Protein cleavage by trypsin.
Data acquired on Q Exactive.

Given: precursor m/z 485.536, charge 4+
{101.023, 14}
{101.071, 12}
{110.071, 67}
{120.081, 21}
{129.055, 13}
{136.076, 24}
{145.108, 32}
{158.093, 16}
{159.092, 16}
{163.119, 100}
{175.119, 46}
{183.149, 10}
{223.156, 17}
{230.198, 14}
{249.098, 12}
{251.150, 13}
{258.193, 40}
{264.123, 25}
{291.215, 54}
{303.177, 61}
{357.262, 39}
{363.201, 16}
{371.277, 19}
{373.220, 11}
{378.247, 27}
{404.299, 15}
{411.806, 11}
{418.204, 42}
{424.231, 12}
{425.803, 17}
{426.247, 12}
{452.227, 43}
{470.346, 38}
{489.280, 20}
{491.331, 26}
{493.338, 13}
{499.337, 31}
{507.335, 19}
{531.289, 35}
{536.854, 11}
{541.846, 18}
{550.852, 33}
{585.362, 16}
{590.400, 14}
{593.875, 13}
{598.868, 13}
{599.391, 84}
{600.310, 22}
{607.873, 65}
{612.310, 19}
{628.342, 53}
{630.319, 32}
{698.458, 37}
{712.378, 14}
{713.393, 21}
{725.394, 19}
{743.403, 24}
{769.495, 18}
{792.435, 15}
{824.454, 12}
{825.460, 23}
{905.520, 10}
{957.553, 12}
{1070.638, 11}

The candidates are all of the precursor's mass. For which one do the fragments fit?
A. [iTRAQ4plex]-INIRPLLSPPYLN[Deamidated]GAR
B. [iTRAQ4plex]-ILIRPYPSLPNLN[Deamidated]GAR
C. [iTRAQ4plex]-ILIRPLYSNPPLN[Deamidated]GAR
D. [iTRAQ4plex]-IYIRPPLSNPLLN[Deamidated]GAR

Answer: C, [iTRAQ4plex]-ILIRPLYSNPPLN[Deamidated]GAR. b and y ions matched: 5 for A, 6 for B, 13 for C and 5 for D.

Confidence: 99%
Peak labels: 175.119 = y1 | 303.177 = y3 | 418.204 = y4 | 531.289 = y5 | 628.342 = y6 | 725.394 = y7 | 363.201 = y7^2 | 258.193 = b1 | 371.277 = b2 | 425.803 = b6^2 | 507.335 = b7^2 | 550.852 = b8^2 | 607.873 = b9^2 | 158.093 = y1-17 | 541.846 = b8-18^2 | 598.868 = b9-18^2 | 230.198 = a1 | 136.076 = imm(Y) | 145.108 = cleaved tag